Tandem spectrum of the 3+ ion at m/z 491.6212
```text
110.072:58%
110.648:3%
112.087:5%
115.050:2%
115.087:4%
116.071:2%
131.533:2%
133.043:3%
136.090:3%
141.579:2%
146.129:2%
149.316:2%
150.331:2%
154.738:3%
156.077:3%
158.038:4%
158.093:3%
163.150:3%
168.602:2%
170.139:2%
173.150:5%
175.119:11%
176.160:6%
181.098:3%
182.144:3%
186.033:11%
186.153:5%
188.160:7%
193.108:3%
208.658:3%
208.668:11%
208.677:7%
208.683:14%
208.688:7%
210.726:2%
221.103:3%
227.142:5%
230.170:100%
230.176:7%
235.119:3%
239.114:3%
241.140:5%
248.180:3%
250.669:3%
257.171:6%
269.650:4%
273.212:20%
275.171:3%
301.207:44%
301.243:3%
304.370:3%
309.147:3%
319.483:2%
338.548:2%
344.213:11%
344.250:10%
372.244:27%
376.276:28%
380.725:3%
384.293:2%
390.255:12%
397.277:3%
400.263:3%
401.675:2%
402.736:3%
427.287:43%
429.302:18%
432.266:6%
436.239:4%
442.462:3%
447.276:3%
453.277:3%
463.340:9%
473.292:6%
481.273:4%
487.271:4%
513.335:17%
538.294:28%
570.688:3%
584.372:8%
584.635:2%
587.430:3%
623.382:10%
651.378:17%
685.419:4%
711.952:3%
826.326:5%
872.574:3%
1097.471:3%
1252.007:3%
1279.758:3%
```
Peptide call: (+229.16)-NHGIHTAHK(+229.16) (prob. 99%)
Modified residues: a TMT 6/10/11-plex tag on the N-terminus and a TMT 6/10/11-plex tag on K9; Theoretical neutral mass: 1471.8414 Da; Backbone bonds with an ion: 8 of 8; Protein match: Isoform 2 of Low molecular weight phosphotyrosine protein phosphatase (ACP1, P24666-2); Protein positions: 66-74; Protein's organism: Homo sapiens
Labelled peaks:
110.07	H immonium
230.17	tag ion
241.14	b2(2+)
257.17	y2(2+)
269.65	b3(2+)
344.21	b1
376.28	y1
402.74	y5-H2O(2+)
436.24	b6-H2O(2+)
453.28	a2
481.27	b2
513.34	y2
538.29	b3
584.37	y3
623.38	a4
651.38	b4
685.42	y4

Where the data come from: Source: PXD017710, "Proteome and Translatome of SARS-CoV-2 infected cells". Species: Homo sapiens. Recorded for this sample: run type: fraction series; material: cells; fraction: 7. Enzymatic digestion was performed using trypsin. Instrument used: Q Exactive HF. Fragmentation used: HCD.